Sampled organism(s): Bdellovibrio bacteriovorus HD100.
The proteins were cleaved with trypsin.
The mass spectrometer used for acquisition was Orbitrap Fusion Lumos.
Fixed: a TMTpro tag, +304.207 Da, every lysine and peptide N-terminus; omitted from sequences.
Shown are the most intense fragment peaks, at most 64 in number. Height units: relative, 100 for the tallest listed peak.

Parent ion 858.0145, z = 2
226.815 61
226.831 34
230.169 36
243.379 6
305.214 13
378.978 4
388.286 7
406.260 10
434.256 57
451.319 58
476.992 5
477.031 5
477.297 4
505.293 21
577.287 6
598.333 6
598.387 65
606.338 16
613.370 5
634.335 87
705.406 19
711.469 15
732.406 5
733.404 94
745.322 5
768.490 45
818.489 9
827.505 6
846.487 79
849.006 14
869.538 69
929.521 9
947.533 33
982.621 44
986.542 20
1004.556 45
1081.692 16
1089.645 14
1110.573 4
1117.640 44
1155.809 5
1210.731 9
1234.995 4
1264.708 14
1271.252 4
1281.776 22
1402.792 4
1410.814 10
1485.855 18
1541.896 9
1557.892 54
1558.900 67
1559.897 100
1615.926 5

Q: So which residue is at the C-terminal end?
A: Lysine (K)

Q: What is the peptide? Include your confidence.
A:
* EAEVITGIFK | near certain

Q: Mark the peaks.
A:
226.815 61 ?
226.831 34 ?
230.169 36 ?
243.379 6 ?
305.214 13 cleaved tag
378.978 4 ?
388.286 7 ?
406.260 10 a1
434.256 57 b1
451.319 58 y1
476.992 5 ?
477.031 5 ?
477.297 4 a2
505.293 21 b2
577.287 6 ?
598.333 6 ?
598.387 65 y2
606.338 16 a3
613.370 5 ?
634.335 87 b3
705.406 19 a4
711.469 15 y3
732.406 5 ?
733.404 94 b4
745.322 5 ?
768.490 45 y4
818.489 9 a5
827.505 6 ?
846.487 79 b5
849.006 14 precursor-H2O(2+)
869.538 69 y5
929.521 9 b6-H2O
947.533 33 b6
982.621 44 y6
986.542 20 b7-H2O
1004.556 45 b7
1081.692 16 y7
1089.645 14 a8
1110.573 4 ?
1117.640 44 b8
1155.809 5 ?
1210.731 9 y8
1234.995 4 ?
1264.708 14 b9
1271.252 4 ?
1281.776 22 y9
1402.792 4 ?
1410.814 10 ?
1485.855 18 ?
1541.896 9 ?
1557.892 54 ?
1558.900 67 ?
1559.897 100 ?
1615.926 5 ?

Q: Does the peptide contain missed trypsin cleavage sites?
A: No missed cleavages.

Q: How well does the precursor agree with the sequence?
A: Calculation gives m/z 858.0154, hence an error of -1.0 ppm.

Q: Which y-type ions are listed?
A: y1, y2, y3, y4, y5, y6, y7, y8 and y9.